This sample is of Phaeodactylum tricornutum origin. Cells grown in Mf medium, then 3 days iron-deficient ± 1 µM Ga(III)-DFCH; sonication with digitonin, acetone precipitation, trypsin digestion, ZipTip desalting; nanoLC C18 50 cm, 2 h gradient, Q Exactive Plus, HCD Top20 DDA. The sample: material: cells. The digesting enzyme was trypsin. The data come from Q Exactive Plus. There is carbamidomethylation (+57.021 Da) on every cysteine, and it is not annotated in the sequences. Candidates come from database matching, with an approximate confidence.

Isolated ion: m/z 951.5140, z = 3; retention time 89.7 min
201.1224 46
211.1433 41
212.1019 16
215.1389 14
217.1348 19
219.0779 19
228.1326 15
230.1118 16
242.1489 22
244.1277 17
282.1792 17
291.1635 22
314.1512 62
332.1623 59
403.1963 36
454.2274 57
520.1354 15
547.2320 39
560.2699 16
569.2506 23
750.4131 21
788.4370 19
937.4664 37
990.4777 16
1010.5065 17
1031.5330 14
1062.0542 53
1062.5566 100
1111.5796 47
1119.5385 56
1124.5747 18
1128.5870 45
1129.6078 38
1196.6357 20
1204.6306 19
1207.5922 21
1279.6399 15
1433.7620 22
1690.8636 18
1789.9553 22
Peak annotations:
291.1635 → y3+
454.2274 → y4+
569.2506 → y5+
937.4664 → y9+
1433.7620 → y14+
1690.8636 → y16+
1789.9553 → y17+
1062.0542 → y20++
1111.5796 → y21++
1196.6357 → y23++
201.1224 → b2+
228.1326 → AGV internal
332.1623 → M[Oxidation]LA internal
1062.5566 → y20++ M+1
Top hit: ISM[Oxidation]LAVVGYLVQEAGVRLPGTIDYSGK
ID confidence: fairly high
Modified residues: oxidation on M3; Molecular formula: C128H210N32O39S; Calculated mass: 2851.5154 Da; Precursor mass error: +1.7 ppm; Observed mass: 2851.520 Da; Residues the ladder does not order: I1-S2, M3-L4, A5-V6, G8-L10, Q12-E13, A14-L18, P19-I22, S25-K27